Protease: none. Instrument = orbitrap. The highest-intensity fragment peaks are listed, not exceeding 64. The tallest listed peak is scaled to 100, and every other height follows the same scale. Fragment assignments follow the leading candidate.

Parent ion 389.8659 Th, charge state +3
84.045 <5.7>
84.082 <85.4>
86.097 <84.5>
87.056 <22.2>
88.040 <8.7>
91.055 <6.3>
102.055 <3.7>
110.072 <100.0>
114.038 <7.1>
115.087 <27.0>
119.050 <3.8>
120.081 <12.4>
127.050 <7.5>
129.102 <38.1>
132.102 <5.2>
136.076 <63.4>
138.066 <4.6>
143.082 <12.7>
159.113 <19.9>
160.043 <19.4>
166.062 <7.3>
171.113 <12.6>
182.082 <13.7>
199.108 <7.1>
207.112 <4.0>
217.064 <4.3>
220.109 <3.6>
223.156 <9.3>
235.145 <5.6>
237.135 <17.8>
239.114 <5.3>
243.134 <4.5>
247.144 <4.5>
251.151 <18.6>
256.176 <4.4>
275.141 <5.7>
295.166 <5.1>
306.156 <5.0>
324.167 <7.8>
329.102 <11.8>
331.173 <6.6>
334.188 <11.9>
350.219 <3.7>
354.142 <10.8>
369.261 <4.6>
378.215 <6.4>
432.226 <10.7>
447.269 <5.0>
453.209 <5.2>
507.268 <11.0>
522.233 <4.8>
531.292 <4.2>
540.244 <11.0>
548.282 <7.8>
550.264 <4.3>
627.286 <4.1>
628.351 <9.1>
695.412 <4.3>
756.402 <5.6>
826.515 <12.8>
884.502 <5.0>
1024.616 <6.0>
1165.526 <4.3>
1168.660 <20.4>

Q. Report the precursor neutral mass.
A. It comes to 1166.576 Da, via (m/z − 1.00728) × 3.

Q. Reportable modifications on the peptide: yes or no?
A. No.

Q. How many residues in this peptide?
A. It has 10 residues.

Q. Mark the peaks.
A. 182.082 y1, 295.166 y2, 432.226 y3, 531.292 y4, 628.351 y5, 324.167 b3, 540.244 b5, 306.156 b3-H2O, 522.233 b5-H2O, 159.113 a2, 334.188 int. PVH, 350.219 int. VHL, 354.142 int. HTD, 453.209 int. VHTD, 86.097 immonium L/I, 88.040 immonium D, 110.072 immonium H, 136.076 immonium Y

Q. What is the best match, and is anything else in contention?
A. SVHTDPVHLY
Est. probability: 99%

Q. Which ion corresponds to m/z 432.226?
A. The signal at m/z 432.226 corresponds to y3, namely the last 3 residues (HLY), charge 1+.